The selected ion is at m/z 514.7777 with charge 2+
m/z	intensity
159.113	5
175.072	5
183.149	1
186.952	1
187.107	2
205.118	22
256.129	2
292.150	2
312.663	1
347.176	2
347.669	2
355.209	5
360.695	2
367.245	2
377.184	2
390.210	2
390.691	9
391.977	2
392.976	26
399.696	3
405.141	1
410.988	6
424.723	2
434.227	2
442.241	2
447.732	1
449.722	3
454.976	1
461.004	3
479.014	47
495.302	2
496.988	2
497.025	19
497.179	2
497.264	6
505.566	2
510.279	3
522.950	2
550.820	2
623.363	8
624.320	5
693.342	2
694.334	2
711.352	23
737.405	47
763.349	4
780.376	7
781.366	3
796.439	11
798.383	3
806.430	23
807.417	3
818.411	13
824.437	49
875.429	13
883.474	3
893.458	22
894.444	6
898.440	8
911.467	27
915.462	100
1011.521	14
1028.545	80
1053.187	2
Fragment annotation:
  175.072 SS internal
  183.149 a2
  187.107 y2-H2O
  205.118 y2
  292.150 y3
  360.695 b6-NH3²⁺
  367.245 b3
  449.722 y8-NH3²⁺
  495.302 b4
  510.279 PRQQ internal
  623.363 b5
  624.320 PRQQN internal
  711.352 PRQQNS internal
  737.405 b6
  796.439 a7
  806.430 b7-H2O
  807.417 b7-NH3
  818.411 y7
  824.437 b7
  883.474 a8
  893.458 b8-H2O
  894.444 b8-NH3
  898.440 y8-NH3
  911.467 b8
  915.462 y8
  1028.545 prec
Proposed peptide: IPRQQNSSV
Confidence: secure
Mods: none; Theoretical neutral mass: 1027.5411 Da; Bonds covered: 8 of 8; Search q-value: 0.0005; From protein: Mediator of RNA polymerase II transcription subunit 14 (MED14, O60244); Position in protein: 1401-1409; Species: Homo sapiens

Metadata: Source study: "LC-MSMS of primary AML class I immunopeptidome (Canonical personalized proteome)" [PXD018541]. The sample was prepared from Homo sapiens. Sample details: material: leukemic blasts; clinical group: acute myeloid leukemia; extract: MHC class I peptides. The workflow contained no protease digestion step. Tandem mass spectra were obtained on Q Exactive HF.